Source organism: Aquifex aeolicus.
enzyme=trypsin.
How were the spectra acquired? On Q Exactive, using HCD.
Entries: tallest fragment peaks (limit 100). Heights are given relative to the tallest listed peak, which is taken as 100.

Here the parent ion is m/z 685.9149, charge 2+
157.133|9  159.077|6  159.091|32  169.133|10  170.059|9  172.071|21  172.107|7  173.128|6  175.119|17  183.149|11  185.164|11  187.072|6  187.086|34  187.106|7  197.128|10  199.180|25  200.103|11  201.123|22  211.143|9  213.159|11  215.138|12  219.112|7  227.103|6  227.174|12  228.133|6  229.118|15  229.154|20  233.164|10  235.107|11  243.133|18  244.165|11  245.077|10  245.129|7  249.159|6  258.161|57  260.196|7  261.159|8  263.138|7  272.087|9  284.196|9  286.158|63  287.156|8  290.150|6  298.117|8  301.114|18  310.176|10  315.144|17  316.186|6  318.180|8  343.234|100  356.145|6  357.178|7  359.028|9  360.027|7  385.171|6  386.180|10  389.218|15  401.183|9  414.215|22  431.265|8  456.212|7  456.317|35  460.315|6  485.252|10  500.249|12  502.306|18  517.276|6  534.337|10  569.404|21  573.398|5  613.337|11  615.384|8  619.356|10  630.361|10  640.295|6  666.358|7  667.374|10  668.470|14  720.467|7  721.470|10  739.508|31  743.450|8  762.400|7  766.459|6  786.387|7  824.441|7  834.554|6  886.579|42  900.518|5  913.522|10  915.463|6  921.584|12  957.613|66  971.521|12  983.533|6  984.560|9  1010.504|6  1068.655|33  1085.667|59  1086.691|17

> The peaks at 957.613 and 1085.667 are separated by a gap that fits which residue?
Between the peaks lies a gap of 128.054, matching glutamine (Q), for which the residue mass is 128.059.

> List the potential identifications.
* VWQAFAVLLPVK (secure, 99%)

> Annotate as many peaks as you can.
{"y3": 343.234, "y9": 957.613, "b2": 286.158, "y10": 1085.667, "a2": 258.161, "y8": 886.579, "y4": 456.317, "y10-NH3": 1068.655, "Imm-W": 159.091, "y7": 739.508, "int. LL-CO": 199.180, "b3": 414.215, "y5": 569.404, "y2-NH3": 229.154, "int. WQ": 315.144, "int. AFAV": 389.218, "y6": 668.470, "int. LL": 227.174, "int. VL": 213.159, "int. VL-CO": 185.164, "int. QA": 200.103, "int. LP-CO": 183.149, "int. PV-CO": 169.133, "int. PV": 197.128, "int. WQA": 386.180, "b4": 485.252, "int. AVL": 284.196, "int. LP": 211.143, "int. FAVL": 431.265, "int. FAV": 318.180, "int. QA-CO": 172.107, "int. AF": 219.112, "int. AFA": 290.150}
Probable second peptide in the scan: NGEFSIFLTVIK (2+, m/z 684.38): b2 172.071, y2 260.196, b3 301.114, y4 460.315, y5 573.398, y6 720.467